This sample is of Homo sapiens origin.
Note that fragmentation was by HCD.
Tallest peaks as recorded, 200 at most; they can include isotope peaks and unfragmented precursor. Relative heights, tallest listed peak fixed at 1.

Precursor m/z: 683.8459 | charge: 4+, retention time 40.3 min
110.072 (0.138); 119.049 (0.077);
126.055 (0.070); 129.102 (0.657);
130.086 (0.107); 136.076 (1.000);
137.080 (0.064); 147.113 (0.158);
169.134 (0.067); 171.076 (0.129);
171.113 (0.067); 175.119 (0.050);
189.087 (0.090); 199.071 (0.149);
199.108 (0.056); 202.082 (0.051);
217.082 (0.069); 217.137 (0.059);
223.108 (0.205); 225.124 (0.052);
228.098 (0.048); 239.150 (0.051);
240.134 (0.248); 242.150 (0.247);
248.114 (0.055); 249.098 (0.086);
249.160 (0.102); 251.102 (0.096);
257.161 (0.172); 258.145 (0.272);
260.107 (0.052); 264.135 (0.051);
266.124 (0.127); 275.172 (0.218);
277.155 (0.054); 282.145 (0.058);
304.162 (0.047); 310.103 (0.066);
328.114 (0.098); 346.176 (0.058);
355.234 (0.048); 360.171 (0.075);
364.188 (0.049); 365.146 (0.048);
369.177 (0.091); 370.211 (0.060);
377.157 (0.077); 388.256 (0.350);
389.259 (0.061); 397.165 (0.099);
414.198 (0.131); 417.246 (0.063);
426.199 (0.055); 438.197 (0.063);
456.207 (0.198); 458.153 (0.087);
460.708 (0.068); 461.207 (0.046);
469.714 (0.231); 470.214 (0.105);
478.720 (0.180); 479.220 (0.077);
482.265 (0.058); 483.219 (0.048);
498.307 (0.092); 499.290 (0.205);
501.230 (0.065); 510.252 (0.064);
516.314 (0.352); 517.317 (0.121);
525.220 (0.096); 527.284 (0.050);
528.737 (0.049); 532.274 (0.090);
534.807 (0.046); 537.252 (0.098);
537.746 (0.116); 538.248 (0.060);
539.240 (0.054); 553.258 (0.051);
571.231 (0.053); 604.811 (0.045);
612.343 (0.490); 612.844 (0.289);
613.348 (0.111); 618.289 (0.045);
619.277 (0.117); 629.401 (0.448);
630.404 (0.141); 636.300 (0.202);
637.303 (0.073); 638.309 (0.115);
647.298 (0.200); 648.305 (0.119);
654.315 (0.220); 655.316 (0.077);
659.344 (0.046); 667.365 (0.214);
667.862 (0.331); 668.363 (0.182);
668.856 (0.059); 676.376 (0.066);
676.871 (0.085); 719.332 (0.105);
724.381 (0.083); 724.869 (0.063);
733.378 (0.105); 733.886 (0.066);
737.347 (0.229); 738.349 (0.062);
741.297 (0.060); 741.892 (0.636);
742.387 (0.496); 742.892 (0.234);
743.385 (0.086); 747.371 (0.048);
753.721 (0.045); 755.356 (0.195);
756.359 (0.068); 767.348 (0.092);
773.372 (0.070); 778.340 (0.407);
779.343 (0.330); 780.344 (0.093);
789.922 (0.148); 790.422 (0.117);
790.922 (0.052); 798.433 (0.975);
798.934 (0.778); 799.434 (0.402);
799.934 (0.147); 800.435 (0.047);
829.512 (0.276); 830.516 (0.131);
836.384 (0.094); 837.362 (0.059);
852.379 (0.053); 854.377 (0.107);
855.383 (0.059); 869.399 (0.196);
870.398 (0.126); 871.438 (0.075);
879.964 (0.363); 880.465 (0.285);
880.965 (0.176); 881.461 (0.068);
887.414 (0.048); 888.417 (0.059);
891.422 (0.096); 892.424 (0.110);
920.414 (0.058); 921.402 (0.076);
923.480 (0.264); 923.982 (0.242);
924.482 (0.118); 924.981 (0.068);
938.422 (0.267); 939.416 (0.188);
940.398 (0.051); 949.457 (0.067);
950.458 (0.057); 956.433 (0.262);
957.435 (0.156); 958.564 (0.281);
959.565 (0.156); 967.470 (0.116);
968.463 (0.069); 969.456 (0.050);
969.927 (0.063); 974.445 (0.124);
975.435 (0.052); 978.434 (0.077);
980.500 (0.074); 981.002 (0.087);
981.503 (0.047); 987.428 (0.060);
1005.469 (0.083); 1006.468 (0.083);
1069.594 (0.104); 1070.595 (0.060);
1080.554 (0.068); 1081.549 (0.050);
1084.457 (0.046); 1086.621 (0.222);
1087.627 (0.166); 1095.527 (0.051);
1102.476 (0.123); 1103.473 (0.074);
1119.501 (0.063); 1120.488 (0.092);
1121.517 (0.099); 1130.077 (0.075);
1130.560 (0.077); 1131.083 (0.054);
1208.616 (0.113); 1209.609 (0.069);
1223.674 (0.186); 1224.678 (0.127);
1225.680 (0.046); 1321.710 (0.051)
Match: ESEKPTTNSYLMQHQESIIQLQK
Est. probability: 0.99
Precursor mass error: +2.1 ppm
Explained intensity: 68%
Bonds covered: 17 of 22
Observed mass: 2731.354 Da
Order taken from the database: E1-S2, E3-K4, P5-T7, S17-I18
Assigned peaks: {"147.11": "y1", "275.17": "y2", "388.26": "y3", "516.31": "y4", "629.40": "y5", "829.51": "y7", "958.56": "y8", "1086.62": "y9", "1223.67": "y10", "612.34": "y10^2", "676.38": "y11^2", "741.89": "y12^2", "798.43": "y13^2", "879.96": "y14^2", "923.48": "y15^2", "980.50": "y16^2", "1130.08": "y19^2", "753.72": "y19^3", "217.08": "b2", "773.37": "b7", "887.41": "b8", "974.45": "b9", "755.36": "b13^2", "129.10": "y1-H2O", "130.09": "y1-NH3", "257.16": "y2-H2O", "258.15": "y2-NH3", "498.31": "y4-H2O", "499.29": "y4-NH3", "1069.59": "y9-NH3", "534.81": "y9-H2O^2", "667.37": "y11-H2O^2", "667.86": "y11-NH3^2", "733.38": "y12-NH3^2", "789.92": "y13-NH3^2", "199.07": "b2-H2O", "328.11": "b3-H2O", "456.21": "b4-H2O", "553.26": "b5-H2O", "654.32": "b6-H2O", "869.40": "b8-H2O", "956.43": "b9-H2O", "478.72": "b9-H2O^2", "1119.50": "b10-H2O", "1120.49": "b10-NH3", "987.43": "b17-NH3^2", "189.09": "a2", "171.11": "int. PT-CO", "199.11": "int. PT", "202.08": "int. NS", "223.11": "int. SY-CO", "242.15": "int. IQ", "249.16": "int. YL-CO", "251.10": "int. SY", "260.11": "int. MQ", "266.12": "int. QH", "277.16": "int. YL", "346.18": "int. SYL-H2O", "355.23": "int. IIQ", "364.19": "int. SYL", "365.15": "int. NSY", "370.21": "int. QLQ", "397.17": "int. MQH", "414.20": "int. PTTN", "501.23": "int. PTTNS", "510.25": "int. LMQH", "110.07": "imm H", "136.08": "imm Y", "137.08": "imm Y isotope", "389.26": "y3 isotope", "479.22": "b9-H2O^2 isotope", "517.32": "y4 isotope", "612.84": "y10^2 isotope", "613.35": "y10^2 2nd isotope", "630.40": "y5 isotope", "655.32": "b6-H2O isotope", "668.36": "y11-NH3^2 isotope", "676.87": "y11^2 isotope", "733.89": "y12-NH3^2 isotope", "742.39": "y12^2 isotope", "742.89": "y12^2 2nd isotope", "790.42": "y13-NH3^2 isotope", "790.92": "y13-NH3^2 2nd isotope", "798.93": "y13^2 isotope", "799.43": "y13^2 2nd isotope", "799.93": "y13^2 3rd isotope", "830.52": "y7 isotope", "870.40": "b8-H2O isotope", "880.47": "y14^2 isotope", "880.97": "y14^2 2nd isotope", "881.46": "y14^2 3rd isotope", "923.98": "y15^2 isotope", "924.48": "y15^2 2nd isotope", "924.98": "y15^2 3rd isotope", "957.44": "b9-H2O isotope", "959.57": "y8 isotope", "981.00": "y16^2 isotope", "981.50": "y16^2 2nd isotope", "1070.60": "y9-NH3 isotope", "1087.63": "y9 isotope", "1224.68": "y10 isotope", "1225.68": "y10 2nd isotope"}